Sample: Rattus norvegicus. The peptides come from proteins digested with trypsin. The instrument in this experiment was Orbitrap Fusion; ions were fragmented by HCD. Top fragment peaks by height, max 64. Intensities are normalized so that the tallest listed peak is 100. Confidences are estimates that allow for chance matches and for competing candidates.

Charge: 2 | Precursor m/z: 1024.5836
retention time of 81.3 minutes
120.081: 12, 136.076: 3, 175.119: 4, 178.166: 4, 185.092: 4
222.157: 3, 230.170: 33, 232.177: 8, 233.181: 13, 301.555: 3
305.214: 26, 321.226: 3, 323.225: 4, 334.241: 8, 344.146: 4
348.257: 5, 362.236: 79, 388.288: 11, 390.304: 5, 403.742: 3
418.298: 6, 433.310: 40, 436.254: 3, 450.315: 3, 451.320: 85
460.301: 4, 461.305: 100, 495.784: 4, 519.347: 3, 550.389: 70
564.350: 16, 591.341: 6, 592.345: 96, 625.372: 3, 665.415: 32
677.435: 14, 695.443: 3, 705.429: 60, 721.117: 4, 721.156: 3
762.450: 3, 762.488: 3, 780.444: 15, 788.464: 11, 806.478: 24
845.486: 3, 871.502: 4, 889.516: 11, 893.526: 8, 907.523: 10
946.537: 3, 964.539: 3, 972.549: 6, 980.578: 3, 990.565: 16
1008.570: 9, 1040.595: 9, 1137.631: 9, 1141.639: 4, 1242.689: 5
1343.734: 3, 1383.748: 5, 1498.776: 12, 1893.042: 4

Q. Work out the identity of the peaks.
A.
* 451.320 = y1+
* 550.389 = y2+
* 665.415 = y3+
* 780.444 = y4+
* 893.526 = y5+
* 1040.595 = y6+
* 1141.639 = y7+
* 1242.689 = y8+
* 1343.734 = y9+
* 362.236 = b1+
* 461.305 = b2+
* 592.345 = b3+
* 705.429 = b4+
* 806.478 = b5+
* 907.523 = b6+
* 1008.570 = b7+
* 1383.748 = b10+
* 1498.776 = b11+
* 788.464 = b5-H2O+
* 889.516 = b6-H2O+
* 990.565 = b7-H2O+
* 1137.631 = b8-H2O+
* 334.241 = a1+
* 433.310 = a2+
* 564.350 = a3+
* 677.435 = a4+
* 980.578 = a7+
* 344.146 = internal LDD
* 120.081 = Imm-F
* 305.214 = intact tag

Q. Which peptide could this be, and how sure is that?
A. (tmtpro)-GVMLTTTFLDDVK(tmtpro)
Estimated confidence: almost certain, 99%

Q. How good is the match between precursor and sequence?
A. Referenced to the computed m/z of 1024.5833, the error is +0.3 ppm.

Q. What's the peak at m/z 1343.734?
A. It is y9+ at m/z 1343.734: the last 9 residues (TTTFLDDVK), charge 1+.